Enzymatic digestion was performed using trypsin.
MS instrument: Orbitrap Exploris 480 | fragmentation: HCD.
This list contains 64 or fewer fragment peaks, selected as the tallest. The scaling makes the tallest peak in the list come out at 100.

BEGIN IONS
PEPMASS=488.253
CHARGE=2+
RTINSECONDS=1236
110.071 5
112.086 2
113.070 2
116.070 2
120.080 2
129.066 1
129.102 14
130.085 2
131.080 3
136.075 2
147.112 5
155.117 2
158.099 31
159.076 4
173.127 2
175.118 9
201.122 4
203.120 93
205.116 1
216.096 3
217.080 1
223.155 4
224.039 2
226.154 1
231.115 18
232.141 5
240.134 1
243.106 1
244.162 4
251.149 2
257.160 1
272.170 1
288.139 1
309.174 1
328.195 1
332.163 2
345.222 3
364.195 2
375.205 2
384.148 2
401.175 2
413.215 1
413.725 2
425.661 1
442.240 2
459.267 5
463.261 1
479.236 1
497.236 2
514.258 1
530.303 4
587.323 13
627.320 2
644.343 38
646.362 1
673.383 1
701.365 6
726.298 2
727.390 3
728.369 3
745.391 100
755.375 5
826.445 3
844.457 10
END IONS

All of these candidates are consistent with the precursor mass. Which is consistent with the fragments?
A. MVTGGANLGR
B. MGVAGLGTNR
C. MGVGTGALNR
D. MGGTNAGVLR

Answer: A
Matched b and y fragment ions: 11 for A, 4 for B, 4 for C and 2 for D.

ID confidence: confident
Assignments: 175.118 y1 | 232.141 y2 | 345.222 y3 | 459.267 y4 | 530.303 y5 | 587.323 y6 | 644.343 y7 | 745.391 y8 | 844.457 y9 | 231.115 b2 | 332.163 b3 | 328.195 y3-NH3 | 442.240 y4-NH3 | 627.320 y7-NH3 | 727.390 y8-H2O | 728.369 y8-NH3 | 364.195 y8-H2O 2+ | 826.445 y9-H2O | 413.725 y9-H2O 2+ | 203.120 a2 | 129.066 internal GA | 131.080 internal TG-CO | 159.076 internal TG | 173.127 internal VT-CO | 201.122 internal VT | 216.096 internal TGG | 243.106 internal GAN | 112.086 immonium R-NH3